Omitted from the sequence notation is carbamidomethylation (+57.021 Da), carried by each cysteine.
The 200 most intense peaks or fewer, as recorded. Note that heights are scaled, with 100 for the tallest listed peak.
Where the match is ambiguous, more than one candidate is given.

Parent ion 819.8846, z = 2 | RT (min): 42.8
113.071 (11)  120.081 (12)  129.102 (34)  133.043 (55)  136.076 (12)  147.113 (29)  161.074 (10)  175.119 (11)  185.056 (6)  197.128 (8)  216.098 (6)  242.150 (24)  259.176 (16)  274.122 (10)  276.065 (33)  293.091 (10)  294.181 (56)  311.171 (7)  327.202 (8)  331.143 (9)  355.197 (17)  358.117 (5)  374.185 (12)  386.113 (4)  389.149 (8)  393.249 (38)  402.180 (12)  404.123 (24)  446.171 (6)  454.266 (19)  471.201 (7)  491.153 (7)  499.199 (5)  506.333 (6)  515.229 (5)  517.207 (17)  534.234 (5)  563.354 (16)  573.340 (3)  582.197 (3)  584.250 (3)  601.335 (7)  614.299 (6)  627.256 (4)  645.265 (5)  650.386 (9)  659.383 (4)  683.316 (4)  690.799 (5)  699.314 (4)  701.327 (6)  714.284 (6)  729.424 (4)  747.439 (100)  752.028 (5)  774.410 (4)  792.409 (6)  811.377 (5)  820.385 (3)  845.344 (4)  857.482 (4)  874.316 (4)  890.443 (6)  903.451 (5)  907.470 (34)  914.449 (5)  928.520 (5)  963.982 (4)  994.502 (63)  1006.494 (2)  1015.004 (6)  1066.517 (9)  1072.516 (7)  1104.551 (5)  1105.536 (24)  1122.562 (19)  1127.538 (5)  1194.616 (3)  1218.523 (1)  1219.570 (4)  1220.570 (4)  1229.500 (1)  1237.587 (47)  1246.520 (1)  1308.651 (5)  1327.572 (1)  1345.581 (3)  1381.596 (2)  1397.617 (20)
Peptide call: AGLCDQSCPSGLVFK - 99%
Calculated monoisotopic mass: 1637.7542 Da; Precursor error: +0.3 ppm; Matched intensity: 78%; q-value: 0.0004; Species: Capra hircus; Observed mass: 1637.755 Da; Residues whose order the peaks leave open: A1-L3
Fragment assignments:
ion	m/z
imm F	120.081
y1-18	129.102
imm C(cam)	133.043
y1	147.113
int. QS	216.098
b3	242.150
int. LC	274.122
int. CD	276.065
y2	294.181
int. GLC	331.143
int. PSGL	355.197
a4	374.185
int. LCD	389.149
y3	393.249
b4	402.180
int. CDQ	404.123
int. GLCD	446.171
int. PSGLV	454.266
int. CDQS	491.153
b5-18	499.199
y4	506.333
b5	517.207
y5	563.354
int. PSGLVF	601.335
b6-18	627.256
b6	645.265
y6	650.386
y12-17(2+)	690.799
y12(2+)	699.314
b7-18	714.284
y7-18	729.424
y7	747.439
parent-17(2+)	811.377
b8-18	874.316
y8-17	890.443
y8	907.470
y9	994.502
y10-18	1104.551
y10-17	1105.536
y10	1122.562
a12	1218.523
y11-18	1219.570
y11-17	1220.570
b12-17	1229.500
y11	1237.587
b12	1246.520
b13-18	1327.572
b13	1345.581
y12	1397.617

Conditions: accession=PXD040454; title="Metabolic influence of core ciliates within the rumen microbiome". organism=Capra hircus. Recorded for this sample: material: rumen fluid. Proteins were subjected to digestion with trypsin. The mass spectrometer used for acquisition was Q Exactive HF.